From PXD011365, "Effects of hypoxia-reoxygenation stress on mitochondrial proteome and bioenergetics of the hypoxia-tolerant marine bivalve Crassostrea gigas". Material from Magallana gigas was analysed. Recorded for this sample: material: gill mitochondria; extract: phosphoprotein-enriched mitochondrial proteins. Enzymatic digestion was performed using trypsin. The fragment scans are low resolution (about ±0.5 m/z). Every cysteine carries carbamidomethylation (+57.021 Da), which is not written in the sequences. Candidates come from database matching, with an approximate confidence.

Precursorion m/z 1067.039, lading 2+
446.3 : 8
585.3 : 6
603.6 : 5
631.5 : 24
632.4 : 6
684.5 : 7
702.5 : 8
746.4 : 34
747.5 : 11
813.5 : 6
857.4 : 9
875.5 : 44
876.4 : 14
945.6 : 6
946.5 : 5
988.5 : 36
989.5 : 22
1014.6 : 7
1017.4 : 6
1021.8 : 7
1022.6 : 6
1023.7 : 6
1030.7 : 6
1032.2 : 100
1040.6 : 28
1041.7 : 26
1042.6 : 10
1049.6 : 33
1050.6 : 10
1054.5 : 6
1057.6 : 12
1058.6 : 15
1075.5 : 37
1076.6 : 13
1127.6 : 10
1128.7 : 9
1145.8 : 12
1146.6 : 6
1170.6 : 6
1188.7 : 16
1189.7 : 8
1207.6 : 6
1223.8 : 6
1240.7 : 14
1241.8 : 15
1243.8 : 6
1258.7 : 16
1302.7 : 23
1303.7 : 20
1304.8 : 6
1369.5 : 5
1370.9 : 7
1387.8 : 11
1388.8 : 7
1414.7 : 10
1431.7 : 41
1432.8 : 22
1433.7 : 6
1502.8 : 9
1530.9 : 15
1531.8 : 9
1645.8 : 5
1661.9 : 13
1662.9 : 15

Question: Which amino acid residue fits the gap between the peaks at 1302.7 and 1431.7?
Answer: Between the peaks lies a gap of 129.0, matching glutamate (E), for which the residue mass is 129.0.

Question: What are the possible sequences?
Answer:
1. LTSAVMVENLSLEDGQEGIK (almost certain, 99%)

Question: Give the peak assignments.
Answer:
ion	m/z
y4	446.3
y6	631.5
y7	746.4
y8	875.5
y9	988.5
y10	1075.5
y11	1188.7
y12	1302.7
y13	1431.7
y14	1530.9
y15	1661.9
b6	603.6
b7	702.5
b9	945.6
b11	1145.8
b12	1258.7
b13	1387.8
b14	1502.8
y8-H2O	857.4
y10-H2O	1057.6
y11-H2O	1170.6
y13-NH3	1414.7
b6-H2O	585.3
b7-H2O	684.5
b8-H2O	813.5
b10-H2O	1040.6
b11-H2O	1127.6
b12-H2O	1240.7
b12-NH3	1241.8
b13-NH3	1370.9
a10	1030.7
y6+i	632.4
y7+i	747.5
y8+i	876.4
y9+i	989.5
y10+i	1076.6
b11-H2O+i	1128.7
b11+i	1146.6
y11+i	1189.7
y12+i	1303.7
b13+i	1388.8
y13+i	1432.8
y14+i	1531.8
y15+i	1662.9